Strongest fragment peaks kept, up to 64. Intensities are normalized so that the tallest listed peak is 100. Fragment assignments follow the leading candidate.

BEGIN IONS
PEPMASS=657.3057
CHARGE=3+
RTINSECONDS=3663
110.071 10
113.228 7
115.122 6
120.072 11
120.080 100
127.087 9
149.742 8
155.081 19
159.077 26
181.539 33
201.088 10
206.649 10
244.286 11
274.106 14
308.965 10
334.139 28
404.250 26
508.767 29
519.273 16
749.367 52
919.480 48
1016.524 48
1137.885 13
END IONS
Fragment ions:
- y4, 404.250
- y5, 519.273
- y7, 749.367
- y9, 919.480
- y10, 1016.524
- y10²⁺, 508.767
- b3, 334.139
- a2, 159.077
- PG-CO internal, 127.087
- PG internal, 155.081
- AE internal, 201.088
- SAD internal, 274.106
- imm(F), 120.080
Match: DAFAESADFPGITEDSGLK
Conf.: high
Explained intensity: 78%
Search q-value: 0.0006
Protein match: Thyroxine-binding globulin (Serpina7, P61939)
Residues: 330-348

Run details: Material from Mus musculus was analysed. Sample conditions: material: liver extracellular matrix scaffold; genotype: wild type (Mfap2+/+ littermate); treatment: carbon tetrachloride (CCl4) injection; time: 8 weeks of CCl4; extract: decellularized insoluble matrix, in-solution digest. Enzyme used for proteolysis: trypsin. The instrument was LTQ Orbitrap Elite, and the fragmentation method was HCD.